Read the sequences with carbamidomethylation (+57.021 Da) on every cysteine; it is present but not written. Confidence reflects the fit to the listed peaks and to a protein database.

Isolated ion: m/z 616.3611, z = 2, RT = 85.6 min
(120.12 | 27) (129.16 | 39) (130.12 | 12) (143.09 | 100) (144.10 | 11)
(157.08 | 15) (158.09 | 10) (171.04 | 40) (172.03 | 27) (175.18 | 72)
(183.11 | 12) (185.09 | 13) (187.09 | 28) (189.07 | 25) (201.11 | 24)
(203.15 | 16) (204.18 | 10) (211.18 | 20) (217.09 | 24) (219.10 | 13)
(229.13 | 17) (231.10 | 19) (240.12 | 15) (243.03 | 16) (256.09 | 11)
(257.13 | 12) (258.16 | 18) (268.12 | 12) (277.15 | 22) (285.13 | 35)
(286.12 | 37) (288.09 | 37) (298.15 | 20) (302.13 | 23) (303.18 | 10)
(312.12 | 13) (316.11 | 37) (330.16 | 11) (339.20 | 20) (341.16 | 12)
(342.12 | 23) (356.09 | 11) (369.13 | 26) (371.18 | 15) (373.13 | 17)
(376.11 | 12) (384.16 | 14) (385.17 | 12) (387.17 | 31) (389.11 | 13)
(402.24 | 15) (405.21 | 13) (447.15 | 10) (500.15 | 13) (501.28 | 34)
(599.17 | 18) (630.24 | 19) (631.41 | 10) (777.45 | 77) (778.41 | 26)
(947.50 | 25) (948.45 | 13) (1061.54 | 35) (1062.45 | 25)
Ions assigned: 175.18 is y1 +R, 303.18 is y2 +K, 402.24 is y3 +V, 501.28 is y4 +V, 630.24 is y5 +E, 316.11 is y5++, 777.45 is y6 +F, 947.50 is y8 +GL, 1061.54 is y9 +N, 171.04 is b2 +AV, 285.13 is b3 +N, 342.12 is b4 +G, 157.08 is y1-H2O, 286.12 is y2-NH3, 384.16 is y3-H2O, 268.12 is b3-NH3, 143.09 is a2, 257.13 is a3, 120.12 is imm(F), 631.41 is y5 13C, 778.41 is y6 13C, 948.45 is y8 13C, 1062.45 is y9 13C
Sequences that fit:
#1 AVNGLFEVVKR, 99%
Modified residues: none
Molecular formula: C56H94N16O15
Theoretical neutral mass: 1230.7085 Da
Error: -0.7 ppm
Explained intensity: 49%
Cleavages seen: 9 of 10
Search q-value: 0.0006
Taxon: Escherichia coli
Stretches of unproven order: A1-V2

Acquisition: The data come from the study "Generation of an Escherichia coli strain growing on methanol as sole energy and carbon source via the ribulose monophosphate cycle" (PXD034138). Organism of origin: Escherichia coli. Recorded for this sample: material: cells. Protease used: trypsin. The instrument used was Orbitrap Fusion Lumos. Fragment tolerance: 0.5 m/z.